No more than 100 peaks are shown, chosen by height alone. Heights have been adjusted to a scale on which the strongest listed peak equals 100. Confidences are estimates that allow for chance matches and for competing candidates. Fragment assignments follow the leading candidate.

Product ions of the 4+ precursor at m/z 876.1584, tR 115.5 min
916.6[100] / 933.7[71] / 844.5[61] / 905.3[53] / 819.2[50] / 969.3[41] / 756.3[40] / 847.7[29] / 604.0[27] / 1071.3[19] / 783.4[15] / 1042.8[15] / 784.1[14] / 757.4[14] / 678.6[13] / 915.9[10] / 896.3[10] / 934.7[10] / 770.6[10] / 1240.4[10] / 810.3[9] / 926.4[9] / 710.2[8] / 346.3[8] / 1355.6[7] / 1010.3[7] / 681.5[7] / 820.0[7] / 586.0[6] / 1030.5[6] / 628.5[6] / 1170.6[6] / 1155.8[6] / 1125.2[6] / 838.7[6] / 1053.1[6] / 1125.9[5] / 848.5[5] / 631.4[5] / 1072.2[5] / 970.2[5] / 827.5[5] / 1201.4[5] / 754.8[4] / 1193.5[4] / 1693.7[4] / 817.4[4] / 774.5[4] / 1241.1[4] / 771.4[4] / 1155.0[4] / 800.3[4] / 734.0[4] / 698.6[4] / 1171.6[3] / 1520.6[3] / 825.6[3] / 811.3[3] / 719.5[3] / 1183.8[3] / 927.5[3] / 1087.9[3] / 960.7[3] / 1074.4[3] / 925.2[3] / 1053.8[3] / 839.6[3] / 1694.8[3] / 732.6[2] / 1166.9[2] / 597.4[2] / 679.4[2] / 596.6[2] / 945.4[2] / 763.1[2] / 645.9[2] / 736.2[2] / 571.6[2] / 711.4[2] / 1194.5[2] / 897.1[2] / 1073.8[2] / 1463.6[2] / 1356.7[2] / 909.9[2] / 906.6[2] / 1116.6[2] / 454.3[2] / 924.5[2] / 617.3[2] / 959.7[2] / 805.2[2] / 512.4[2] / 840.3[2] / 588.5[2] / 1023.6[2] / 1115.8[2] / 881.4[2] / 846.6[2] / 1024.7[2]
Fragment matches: 916.6 is y31+++, 933.7 is y21++, 905.3 is y20++, 819.2 is b18++, 969.3 is y22++, 756.3 is b8, 847.7 is b19++ or y19-H2O++, 604.0 is y20+++, 1071.3 is y24++, 783.4 is b17++, 1042.8 is y23++, 757.4 is b8 isotope, 678.6 is y15++, 770.6 is y26+++, 1240.4 is y28++, 926.4 is b10, 710.2 is b16++, 346.3 is y4, 1355.6 is y15, 1170.6 is y13, 631.4 is y7, 1193.5 is b13, 1693.7 is b19, 817.4 is y9, 1155.0 is y26++, 1171.6 is y13 isotope, 1183.8 is y27++, 1694.8 is b19 isotope, 945.4 is y10, 1194.5 is b13 isotope, 1356.7 is y15 isotope
Sequence: GAP(+15.99)GDRGEP(+15.99)GPP(+15.99)GPAGFAGPP(+15.99)GADGQPGAKGEP(+15.99)GDAGAK
Confidence in the match: 0.60
Close rivals: GAP(+15.99)GDRGEP(+15.99)GPP(+15.99)GPAGFAGP(+15.99)PGADGQPGAKGEP(+15.99)GDAGAK, 0.10; something else, 0.30
The doubt is over which residue is modified.
Observed mass: 3500.604 Da

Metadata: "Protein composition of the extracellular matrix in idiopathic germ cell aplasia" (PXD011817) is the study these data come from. The sample comes from Homo sapiens. Conditions of this sample: material: testis decellularized extracellular matrix; clinical group: idiopathic non-obstructive azoospermia; extract: urea/thiourea/CHAPS/Zwittergent solubilized ECM proteins, tryptic FASP digest. The peptides come from proteins digested with trypsin. Instrument | LTQ Orbitrap. Low-resolution MS/MS; allow 0.5 m/z on fragment masses.